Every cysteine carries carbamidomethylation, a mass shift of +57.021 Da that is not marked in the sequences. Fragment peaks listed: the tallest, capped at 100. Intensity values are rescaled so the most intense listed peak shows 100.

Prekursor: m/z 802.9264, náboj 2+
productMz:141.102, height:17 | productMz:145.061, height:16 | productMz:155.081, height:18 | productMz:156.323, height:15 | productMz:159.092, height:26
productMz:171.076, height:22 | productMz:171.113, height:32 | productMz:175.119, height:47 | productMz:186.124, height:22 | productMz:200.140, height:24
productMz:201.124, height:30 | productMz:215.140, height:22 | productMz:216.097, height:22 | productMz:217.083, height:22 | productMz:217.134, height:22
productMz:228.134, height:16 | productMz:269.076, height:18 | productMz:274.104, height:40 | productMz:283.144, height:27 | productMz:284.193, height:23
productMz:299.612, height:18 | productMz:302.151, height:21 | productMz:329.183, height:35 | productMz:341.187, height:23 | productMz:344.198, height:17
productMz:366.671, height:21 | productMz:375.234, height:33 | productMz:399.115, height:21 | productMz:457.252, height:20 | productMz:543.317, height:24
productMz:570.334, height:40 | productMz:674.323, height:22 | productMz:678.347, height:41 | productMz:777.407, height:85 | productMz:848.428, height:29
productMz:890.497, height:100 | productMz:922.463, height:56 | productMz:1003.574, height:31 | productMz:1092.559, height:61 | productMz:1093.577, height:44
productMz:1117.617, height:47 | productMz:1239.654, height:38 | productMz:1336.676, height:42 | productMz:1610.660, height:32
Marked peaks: {"175.119": "y1 +R", "375.234": "y3 +VT", "678.347": "y6 +STD", "777.407": "y7 +V", "890.497": "y8 +L", "1003.574": "y9 +I", "1117.617": "y10 +N", "145.061": "b2 +SG", "274.104": "b3 +E", "329.183": "int LTN"}
Suggested sequence: SGELTNILVSTDVTR
Probability: 99%
Chemical formula: C67H117N19O26
Share of listed intensity explained: 34%
Backbone bonds with an ion: 9 of 14
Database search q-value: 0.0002
From protein: Rab GDP dissociation inhibitor (MMYC01_210451, A0A175VNN4)
Protein positions: 90-104
Protein's organism: Madurella mycetomatis
Neutral mass: 1603.838 Da

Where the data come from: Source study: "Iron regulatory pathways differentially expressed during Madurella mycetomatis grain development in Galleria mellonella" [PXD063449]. Sample species: Madurella mycetomatis. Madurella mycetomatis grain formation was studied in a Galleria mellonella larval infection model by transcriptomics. The proteins were cleaved with trypsin. Mass spectrometer: Q Exactive. Fragmentation method: HCD.